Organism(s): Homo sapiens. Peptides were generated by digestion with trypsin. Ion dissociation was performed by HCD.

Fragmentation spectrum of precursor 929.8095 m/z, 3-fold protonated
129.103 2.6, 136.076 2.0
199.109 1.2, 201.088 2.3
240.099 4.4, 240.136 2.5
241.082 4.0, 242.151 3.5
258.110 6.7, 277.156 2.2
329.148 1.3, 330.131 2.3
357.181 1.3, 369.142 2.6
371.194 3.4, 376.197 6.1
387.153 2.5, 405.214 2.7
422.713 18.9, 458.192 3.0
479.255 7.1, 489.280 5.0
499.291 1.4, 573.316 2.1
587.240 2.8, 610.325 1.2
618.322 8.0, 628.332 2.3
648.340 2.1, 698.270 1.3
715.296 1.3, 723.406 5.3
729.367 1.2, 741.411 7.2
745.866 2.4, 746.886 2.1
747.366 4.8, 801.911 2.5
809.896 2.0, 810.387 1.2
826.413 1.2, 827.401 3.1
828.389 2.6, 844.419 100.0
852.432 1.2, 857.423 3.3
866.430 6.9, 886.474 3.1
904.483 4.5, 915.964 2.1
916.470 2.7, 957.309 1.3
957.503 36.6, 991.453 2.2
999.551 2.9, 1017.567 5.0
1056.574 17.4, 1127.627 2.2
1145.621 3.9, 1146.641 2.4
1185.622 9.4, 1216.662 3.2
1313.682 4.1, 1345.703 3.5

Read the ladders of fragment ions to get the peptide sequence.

Precursor neutral mass is 2786.407 Da (m/z 929.8095, charge state 3+).

y ladder, read from the C-terminal end, beginning with water plus a proton (19.018):
y? 376.197: +357.179 = a gap, not read here
y? 489.280: +113.083 = L/I
y? 618.322: +129.042 = E
y? 747.366: +129.044 = E
y? 844.419: +97.053 = P
y? 957.503: +113.084 = L/I
y? 1056.574: +99.071 = V
y? 1185.622: +129.048 = E
y? 1313.682: +128.060 = Q
Spacing between the final y ion and MH+: 1473.73 = a gap, not read here

b series read N-terminus first; origin at a proton (1.007):
b? 499.291: +498.284 = a gap, not read here
b? 628.332: +129.041 = E
b? 741.411: +113.079 = L/I
b? 904.483: +163.072 = Y
b? 1017.567: +113.084 = L/I
b? 1145.621: +128.054 = Q
b? 1216.662: +71.041 = A
b? 1345.703: +129.041 = E

Given the precursor mass, the b ion at 1345.703 and the y ion at 1313.682 break bonds that are 129.04 apart: E

These steps get as far as [gap 498.284]ELYLQAEEQEVLPEEL[gap 357.179], leaving the gaps open. L stands for leucine or isoleucine, which have the same mass.

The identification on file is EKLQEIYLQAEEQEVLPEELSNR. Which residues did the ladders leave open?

498.284 = EKLQ (calculated 498.280)
357.179 = SNR (calculated 357.176)
Its calculated mass is 2786.397 Da, and the precursor gives 2786.407.

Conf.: very strong, 99%
Ion assignments: {"844.419": "y7", "957.503": "y8", "422.713": "y7^2+", "1056.574": "y9", "1185.622": "y10", "618.322": "y5", "741.411": "b6", "479.255": "y8^2+", "866.430": "b14^2+", "258.110": "int QE", "376.197": "y3", "723.406": "b6-H2O", "489.280": "y4", "1017.567": "b8", "747.366": "y6", "904.483": "b7", "240.099": "int QE-H2O", "1313.682": "y11", "1145.621": "b9", "1345.703": "b11", "242.151": "int LQ", "371.194": "int LQE", "857.423": "b14-H2O^2+", "1216.662": "b10", "886.474": "b7-H2O", "458.192": "int QAEE", "999.551": "b8-H2O", "916.470": "b15^2+ 13C", "405.214": "int YLQ", "369.142": "int EEQ-H2O", "801.911": "b13^2+", "240.136": "b2-H2O", "387.153": "int EEQ", "201.088": "int AE", "628.332": "b5", "330.131": "int AEE", "277.156": "int IY", "915.964": "b15^2+", "573.316": "b9^2+", "648.340": "y11-H2O^2+", "136.076": "imm Y", "499.291": "b4", "329.148": "int QAE", "357.181": "int QEV", "610.325": "b5-H2O", "826.413": "y7-H2O"}